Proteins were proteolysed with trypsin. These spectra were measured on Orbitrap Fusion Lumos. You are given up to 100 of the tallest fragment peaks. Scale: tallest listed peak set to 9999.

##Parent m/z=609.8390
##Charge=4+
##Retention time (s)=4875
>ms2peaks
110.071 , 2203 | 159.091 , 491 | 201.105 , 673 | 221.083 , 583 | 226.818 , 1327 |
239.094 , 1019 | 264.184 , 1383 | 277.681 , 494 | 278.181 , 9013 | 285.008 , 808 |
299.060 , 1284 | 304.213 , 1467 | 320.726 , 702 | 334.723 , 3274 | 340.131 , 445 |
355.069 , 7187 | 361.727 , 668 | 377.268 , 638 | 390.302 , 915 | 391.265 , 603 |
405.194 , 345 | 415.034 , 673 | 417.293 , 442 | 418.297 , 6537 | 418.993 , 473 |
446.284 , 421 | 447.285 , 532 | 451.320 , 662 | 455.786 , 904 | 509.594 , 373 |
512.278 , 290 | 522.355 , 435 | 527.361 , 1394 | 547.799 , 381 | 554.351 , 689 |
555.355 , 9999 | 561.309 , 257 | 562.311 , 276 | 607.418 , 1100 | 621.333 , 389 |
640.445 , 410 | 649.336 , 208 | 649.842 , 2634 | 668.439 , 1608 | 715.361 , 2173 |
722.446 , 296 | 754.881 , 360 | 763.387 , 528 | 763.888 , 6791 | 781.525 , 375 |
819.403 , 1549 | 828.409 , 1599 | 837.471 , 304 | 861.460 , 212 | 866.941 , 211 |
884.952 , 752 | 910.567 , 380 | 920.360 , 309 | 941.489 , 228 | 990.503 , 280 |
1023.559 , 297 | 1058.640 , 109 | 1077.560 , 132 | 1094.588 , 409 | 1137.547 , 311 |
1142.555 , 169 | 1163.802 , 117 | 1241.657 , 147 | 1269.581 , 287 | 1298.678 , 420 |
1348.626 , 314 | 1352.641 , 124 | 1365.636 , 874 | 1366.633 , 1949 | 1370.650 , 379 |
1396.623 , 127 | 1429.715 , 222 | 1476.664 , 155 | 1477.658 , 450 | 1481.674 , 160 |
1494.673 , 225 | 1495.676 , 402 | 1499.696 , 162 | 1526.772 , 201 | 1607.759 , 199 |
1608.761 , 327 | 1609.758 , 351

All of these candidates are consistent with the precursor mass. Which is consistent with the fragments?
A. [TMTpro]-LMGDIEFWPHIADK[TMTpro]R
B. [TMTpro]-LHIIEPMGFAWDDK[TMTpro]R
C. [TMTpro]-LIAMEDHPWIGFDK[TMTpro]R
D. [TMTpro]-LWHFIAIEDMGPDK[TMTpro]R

Best fit: B

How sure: 0.99
Ion assignments: y2 607.418 | y2^2 304.213 | y3 722.446 | y3^2 361.727 | y4 837.471 | y5 1023.559 | y5^2 512.278 | y6 1094.588 | y6^2 547.799 | y7 1241.657 | y7^2 621.333 | y8 1298.678 | y8^2 649.842 | y9 1429.715 | y9^2 715.361 | y10 1526.772 | y10^2 763.888 | y10^3 509.594 | y11^2 828.409 | y12^2 884.952 | y13^2 941.489 | b1 418.297 | b2 555.355 | b2^2 278.181 | b3 668.439 | b3^2 334.723 | b4 781.525 | b4^2 391.265 | b5 910.567 | b5^2 455.786 | y6-NH3 1077.560 | y10-H2O^2 754.881 | y11-H2O^2 819.403 | a1 390.302 | a2 527.361 | a3 640.445 | imm H 110.071 | imm W 159.091